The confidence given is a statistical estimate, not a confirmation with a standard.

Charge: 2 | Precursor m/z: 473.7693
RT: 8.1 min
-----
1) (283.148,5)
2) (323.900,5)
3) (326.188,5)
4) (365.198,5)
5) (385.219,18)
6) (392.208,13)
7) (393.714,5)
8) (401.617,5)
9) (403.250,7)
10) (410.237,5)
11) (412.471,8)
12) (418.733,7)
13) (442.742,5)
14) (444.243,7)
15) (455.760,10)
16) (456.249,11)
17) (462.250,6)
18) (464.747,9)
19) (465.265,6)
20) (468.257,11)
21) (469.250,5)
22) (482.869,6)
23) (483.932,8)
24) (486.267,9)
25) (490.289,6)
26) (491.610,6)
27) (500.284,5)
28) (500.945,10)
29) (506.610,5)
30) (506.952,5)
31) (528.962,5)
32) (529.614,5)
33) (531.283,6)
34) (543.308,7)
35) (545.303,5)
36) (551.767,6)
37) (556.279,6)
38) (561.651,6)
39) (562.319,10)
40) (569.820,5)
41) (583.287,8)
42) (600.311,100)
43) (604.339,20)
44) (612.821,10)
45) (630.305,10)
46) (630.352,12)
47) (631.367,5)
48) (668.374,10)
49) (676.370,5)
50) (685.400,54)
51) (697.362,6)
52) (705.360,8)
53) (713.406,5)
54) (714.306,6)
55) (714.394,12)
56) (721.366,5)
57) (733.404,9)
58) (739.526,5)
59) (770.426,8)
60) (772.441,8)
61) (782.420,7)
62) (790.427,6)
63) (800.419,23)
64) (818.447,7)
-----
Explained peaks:
ion	m/z
b(3)	385.22
b(7)-NH3++	392.21
y(4)-NH3	444.24
b(4)-H2O	468.26
b(4)	486.27
y(5)	562.32
b(5)-NH3	583.29
b(5)	600.31
b(7)-H2O	782.42
y(7)	790.43
b(7)	800.42
Call: RIDTNLSK (prob. 99%)
Calculated mass: 945.5243 Da
Explained intensity: 34%
Order not shown by the fragments: I2-D3, L6-S7

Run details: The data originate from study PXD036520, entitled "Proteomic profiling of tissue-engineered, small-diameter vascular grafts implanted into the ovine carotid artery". The sample analysed here came from Ovis aries. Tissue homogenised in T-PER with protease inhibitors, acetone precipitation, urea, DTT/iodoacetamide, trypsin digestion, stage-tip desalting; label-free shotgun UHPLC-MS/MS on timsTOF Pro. Protease used: trypsin. Spectrometer: timsTOF Pro.